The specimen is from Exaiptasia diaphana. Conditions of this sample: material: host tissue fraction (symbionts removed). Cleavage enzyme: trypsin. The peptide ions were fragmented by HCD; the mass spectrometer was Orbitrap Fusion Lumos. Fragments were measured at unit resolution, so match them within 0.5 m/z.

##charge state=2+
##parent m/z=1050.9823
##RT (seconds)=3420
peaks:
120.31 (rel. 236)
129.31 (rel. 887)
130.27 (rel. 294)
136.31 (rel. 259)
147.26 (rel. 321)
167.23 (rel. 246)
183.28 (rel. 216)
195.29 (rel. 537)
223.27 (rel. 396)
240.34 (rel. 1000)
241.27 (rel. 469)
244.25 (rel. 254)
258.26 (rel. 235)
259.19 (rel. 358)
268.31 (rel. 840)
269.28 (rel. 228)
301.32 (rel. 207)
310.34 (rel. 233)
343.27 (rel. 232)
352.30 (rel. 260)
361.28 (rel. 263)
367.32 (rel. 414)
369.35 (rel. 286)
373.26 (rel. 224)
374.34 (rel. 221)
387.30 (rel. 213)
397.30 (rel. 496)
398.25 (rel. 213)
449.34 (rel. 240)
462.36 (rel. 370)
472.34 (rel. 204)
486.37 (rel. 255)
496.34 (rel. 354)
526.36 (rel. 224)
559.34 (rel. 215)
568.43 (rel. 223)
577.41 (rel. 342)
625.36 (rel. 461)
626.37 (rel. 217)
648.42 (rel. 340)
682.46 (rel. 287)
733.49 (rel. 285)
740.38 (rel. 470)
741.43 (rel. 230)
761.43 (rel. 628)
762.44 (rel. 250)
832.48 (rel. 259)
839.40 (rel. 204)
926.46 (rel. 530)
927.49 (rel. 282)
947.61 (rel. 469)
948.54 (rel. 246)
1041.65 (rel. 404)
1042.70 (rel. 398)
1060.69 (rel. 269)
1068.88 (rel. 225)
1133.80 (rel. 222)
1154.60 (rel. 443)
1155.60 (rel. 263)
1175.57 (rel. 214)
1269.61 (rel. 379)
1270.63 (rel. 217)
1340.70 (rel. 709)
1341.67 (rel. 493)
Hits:
* KAFDDAIADLDSVDEEGYK, probability 99%
Mods: none
Elemental formula: C91H137N21O36
Mass error: -1.6 ppm
Matched intensity: 51%
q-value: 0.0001
Neutral mass: 2099.950 Da
Matched peaks:
- imm(F), 120.31
- imm(Y), 136.31
- y1, 147.26
- b2-NH3, 183.28
- y2, 310.34
- y3, 367.32
- b4, 462.36
- y4, 496.34
- b5-H2O, 559.34
- b5, 577.41
- y5, 625.36
- y5+i, 626.37
- b6, 648.42
- a7, 733.49
- y6, 740.38
- y6+i, 741.43
- b7, 761.43
- b7+i, 762.44
- b8, 832.48
- y7, 839.40
- y8, 926.46
- y8+i, 927.49
- b9, 947.61
- b9+i, 948.54
- y9, 1041.65
- b10, 1060.69
- y10, 1154.60
- y10+i, 1155.60
- b11, 1175.57
- y11, 1269.61
- y11+i, 1270.63
- y12, 1340.70
- y12+i, 1341.67